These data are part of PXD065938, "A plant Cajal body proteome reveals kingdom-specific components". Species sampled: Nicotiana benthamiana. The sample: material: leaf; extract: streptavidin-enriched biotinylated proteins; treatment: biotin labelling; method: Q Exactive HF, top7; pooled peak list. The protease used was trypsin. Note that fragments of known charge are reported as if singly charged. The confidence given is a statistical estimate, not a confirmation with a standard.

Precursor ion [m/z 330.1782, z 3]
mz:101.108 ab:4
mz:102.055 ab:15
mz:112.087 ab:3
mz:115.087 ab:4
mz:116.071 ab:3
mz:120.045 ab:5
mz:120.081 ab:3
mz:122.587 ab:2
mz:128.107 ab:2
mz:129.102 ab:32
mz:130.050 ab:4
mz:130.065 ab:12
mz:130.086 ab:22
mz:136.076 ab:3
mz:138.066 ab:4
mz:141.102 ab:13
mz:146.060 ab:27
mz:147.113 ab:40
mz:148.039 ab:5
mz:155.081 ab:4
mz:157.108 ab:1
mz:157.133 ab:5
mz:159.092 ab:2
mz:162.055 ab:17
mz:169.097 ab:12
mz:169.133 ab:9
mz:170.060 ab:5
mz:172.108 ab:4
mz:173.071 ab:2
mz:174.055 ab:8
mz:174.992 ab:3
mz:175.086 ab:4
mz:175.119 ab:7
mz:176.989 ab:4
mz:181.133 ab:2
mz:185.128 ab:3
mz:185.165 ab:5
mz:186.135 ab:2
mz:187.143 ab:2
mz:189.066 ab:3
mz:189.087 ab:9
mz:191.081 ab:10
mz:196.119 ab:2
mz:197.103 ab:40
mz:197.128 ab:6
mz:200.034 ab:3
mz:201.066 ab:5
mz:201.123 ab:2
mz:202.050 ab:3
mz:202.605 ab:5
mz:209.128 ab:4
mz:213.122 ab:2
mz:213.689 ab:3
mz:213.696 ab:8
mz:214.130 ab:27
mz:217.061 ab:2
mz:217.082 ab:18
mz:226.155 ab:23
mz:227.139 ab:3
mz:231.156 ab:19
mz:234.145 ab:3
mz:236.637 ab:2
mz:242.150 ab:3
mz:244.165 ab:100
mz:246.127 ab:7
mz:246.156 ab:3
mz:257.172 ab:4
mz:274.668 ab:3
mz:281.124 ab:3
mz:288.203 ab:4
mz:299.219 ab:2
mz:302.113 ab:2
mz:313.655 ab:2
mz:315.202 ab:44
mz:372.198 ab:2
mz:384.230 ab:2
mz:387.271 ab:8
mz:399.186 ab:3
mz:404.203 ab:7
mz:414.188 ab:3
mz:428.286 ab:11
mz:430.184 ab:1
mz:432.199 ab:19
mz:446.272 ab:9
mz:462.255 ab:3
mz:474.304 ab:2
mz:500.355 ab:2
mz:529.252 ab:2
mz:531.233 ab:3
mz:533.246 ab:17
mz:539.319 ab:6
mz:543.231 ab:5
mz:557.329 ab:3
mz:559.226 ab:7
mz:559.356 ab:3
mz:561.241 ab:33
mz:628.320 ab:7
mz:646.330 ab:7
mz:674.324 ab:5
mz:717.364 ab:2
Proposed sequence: GRW(diox)ELAPK
Est. probability: 90%
Calculated mass: 987.5138 Da | Mass error: -1.0 ppm | Cleavages seen: 6 of 7 | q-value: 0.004 | Neutral mass: 987.513 Da | Stretches of unproven order: G1-R2
Peak identities: 147.113: y1+, 244.165: y2+, 122.587: y2++, 315.202: y3+, 428.286: y4+, 557.329: y5+, 214.130: b2+, 432.199: b3+, 561.241: b4+, 281.124: b4++, 674.324: b5+, 129.102: y1-H2O+, 130.086: y1-NH3+, 226.155: y2-H2O+, 227.139: y2-NH3+, 539.319: y5-H2O+, 196.119: b2-H2O+, 197.103: b2-NH3+, 414.188: b3-H2O+, 543.231: b4-H2O+, 186.135: a2+, 404.203: a3+, 533.246: a4+, 646.330: a5+, 141.102: internal AP-CO, 157.133: internal LA-CO, 169.097: internal AP, 185.128: internal LA, 101.108: immonium K, 102.055: immonium E, 112.087: immonium R-NH3, 159.092: immonium W